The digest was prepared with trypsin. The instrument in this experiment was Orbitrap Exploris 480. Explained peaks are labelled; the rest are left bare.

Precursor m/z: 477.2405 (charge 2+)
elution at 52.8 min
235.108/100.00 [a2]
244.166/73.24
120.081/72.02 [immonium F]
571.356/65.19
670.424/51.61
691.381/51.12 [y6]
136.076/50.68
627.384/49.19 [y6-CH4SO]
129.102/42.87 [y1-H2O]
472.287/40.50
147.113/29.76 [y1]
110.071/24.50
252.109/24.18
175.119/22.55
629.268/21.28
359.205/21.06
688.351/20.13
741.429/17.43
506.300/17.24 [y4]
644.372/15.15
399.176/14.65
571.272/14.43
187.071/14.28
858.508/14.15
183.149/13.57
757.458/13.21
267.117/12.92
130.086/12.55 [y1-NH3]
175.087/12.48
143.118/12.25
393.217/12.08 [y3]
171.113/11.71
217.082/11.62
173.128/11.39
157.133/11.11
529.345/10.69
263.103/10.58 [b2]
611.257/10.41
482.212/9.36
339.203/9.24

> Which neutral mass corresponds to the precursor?
Take the m/z, subtract 1.00728, multiply what remains by 2, and you get 952.466 Da.

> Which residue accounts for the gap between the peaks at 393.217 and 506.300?
For a gap of 113.083, the match is leucine or isoleucine (L/I), with residue mass 113.084.

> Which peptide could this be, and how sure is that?
DFGQIM[Oxidation]VK, probability 0.98

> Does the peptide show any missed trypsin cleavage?
It has none.

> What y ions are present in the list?
y1, y3, y4 and y6.

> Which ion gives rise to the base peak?
m/z 235.108 is assigned as a2, that is, the first 2 residues (DF), charge 1+, minus CO.

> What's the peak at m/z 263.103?
m/z 263.103, ion b2, the first 2 residues (DF), charge 1+.